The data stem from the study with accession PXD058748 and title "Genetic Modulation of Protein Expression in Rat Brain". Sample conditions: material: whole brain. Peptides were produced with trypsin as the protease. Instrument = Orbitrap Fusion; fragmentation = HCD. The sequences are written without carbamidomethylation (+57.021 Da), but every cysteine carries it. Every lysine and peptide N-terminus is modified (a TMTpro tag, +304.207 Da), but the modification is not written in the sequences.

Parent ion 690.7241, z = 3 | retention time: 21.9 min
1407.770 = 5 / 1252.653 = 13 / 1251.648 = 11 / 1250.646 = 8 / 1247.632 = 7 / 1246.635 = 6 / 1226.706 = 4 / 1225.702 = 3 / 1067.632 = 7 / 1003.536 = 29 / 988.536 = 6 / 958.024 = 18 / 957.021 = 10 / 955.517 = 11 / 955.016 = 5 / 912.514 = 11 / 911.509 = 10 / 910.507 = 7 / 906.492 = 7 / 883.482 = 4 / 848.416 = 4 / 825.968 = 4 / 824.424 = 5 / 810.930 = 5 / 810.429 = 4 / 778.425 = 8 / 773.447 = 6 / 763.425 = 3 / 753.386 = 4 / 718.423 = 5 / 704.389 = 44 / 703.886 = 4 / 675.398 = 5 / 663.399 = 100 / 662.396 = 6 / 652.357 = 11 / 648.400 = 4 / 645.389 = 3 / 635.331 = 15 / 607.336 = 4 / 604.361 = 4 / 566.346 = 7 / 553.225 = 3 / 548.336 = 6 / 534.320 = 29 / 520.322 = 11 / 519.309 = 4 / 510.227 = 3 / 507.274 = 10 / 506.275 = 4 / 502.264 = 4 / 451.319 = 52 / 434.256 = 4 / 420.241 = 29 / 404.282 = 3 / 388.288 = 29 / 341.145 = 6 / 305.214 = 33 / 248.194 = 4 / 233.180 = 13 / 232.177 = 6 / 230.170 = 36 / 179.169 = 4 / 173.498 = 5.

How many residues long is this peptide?
Number of residues: 10.

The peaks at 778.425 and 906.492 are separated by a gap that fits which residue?
The residue matching the gap of 128.067 is glutamine (Q), residue mass 128.059.

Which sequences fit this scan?
DSQKPQDPDK - secure, 99%

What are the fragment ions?
451.319 is y1, 566.346 is y2, 663.399 is y3, 778.425 is y4, 906.492 is y5, 1003.536 is y6, 718.423 is y7²⁺, 825.968 is y9²⁺, 420.241 is b1, 507.274 is b2, 635.331 is b3, 1067.632 is b4, 534.320 is b4²⁺, 1407.770 is b7, 704.389 is b7²⁺, 810.429 is b9²⁺, 548.336 is y2-H2O, 645.389 is y3-H2O, 773.447 is y8-H2O²⁺, 607.336 is a3, 341.145 is internal-PQD, 553.225 is internal-PQDPD, 648.400 is internal-SQK, 305.214 is whole tag, 810.930 is b9²⁺ M+1

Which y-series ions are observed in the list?
y1, y2, y3, y4, y5, y6, y7 and y9.

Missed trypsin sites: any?
No missed cleavages.

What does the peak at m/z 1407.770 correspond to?
m/z 1407.770 corresponds to b7, i.e. the first 7 residues (DSQKPQD), charge 1+.